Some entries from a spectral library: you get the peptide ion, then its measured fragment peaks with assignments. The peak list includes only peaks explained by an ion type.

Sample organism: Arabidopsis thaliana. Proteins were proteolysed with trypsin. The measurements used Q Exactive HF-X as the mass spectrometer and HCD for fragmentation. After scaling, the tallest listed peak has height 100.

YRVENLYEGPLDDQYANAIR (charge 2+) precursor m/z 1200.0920
136.076 | 49 (imm Y)
175.119 | 67 (y1)
303.144 | 21 (b2-NH3)
320.172 | 11 (b2)
456.258 | 9 (y4-NH3)
548.283 | 23 (b4)
662.326 | 10 (b5)
818.419 | 9 (y7-NH3)
835.443 | 100 (y7)
938.478 | 12 (b7)
950.468 | 78 (y8)
1039.524 | 10 (a8)
1067.514 | 50 (b8)
1124.534 | 10 (b9)
1191.580 | 42 (parent-NH3^2)
1332.655 | 46 (y12)
1449.700 | 38 (b12)
1564.732 | 39 (b13)
1624.748 | 9 (y14)
Match probability: 90%

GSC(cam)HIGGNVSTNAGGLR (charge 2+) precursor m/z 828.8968
110.072 | 28 (imm H)
133.043 | 5 (imm C(cam))
175.119 | 38 (y1)
223.155 | 9 (internal HI-CO)
251.151 | 7 (internal HI)
287.081 | 6 (b3-H2O)
298.098 | 6 (internal C(cam)H)
414.155 | 33 (a4)
442.150 | 50 (b4)
527.239 | 31 (a5)
555.234 | 28 (b5)
612.253 | 6 (b6)
676.855 | 16 (y14^2)
775.408 | 17 (y8)
874.475 | 7 (y9)
988.523 | 5 (y10)
1045.538 | 15 (y11)
1085.531 | 6 (y12-NH3)
1102.561 | 100 (y12)
1215.645 | 32 (y13)
Match probability: 99%